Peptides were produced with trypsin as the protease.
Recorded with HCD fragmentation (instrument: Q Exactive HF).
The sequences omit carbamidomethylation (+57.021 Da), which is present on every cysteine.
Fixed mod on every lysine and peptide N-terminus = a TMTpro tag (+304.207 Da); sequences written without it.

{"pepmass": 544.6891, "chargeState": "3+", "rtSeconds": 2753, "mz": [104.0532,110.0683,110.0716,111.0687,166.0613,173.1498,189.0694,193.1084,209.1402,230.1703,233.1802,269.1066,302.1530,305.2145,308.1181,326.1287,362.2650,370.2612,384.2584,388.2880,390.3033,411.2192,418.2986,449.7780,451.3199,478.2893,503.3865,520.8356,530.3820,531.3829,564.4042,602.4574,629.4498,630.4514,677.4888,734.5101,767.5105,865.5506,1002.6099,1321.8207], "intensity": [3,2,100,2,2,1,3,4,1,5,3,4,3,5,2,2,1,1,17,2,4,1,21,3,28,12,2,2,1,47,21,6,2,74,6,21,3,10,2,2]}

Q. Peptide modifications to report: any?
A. None to report.

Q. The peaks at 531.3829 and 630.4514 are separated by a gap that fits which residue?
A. Gap: 99.0685 | Match: valine (V) | Residue mass: 99.0684

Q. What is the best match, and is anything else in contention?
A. LLVHMGLLK (confidence 99%)

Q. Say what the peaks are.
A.
H immonium 110.07
b3 630.45
b2 531.38
y1 451.32
y2 564.40
y4 734.51
b1 418.30
b4++ 384.26
b6++ 478.29
y5 865.55
a3 602.46
y3 677.49
tag ion 305.21
internal HM 269.11
a1 390.30
b4 767.51
internal MG 189.07
M immonium 104.05
b5++ 449.78
internal MGL 302.15
a2 503.39
y6 1002.61
internal HMG 326.13

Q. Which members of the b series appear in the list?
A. b1, b2, b3, b4, b5 and b6.

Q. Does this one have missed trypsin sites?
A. Zero missed sites.

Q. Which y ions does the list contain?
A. y1, y2, y3, y4, y5 and y6.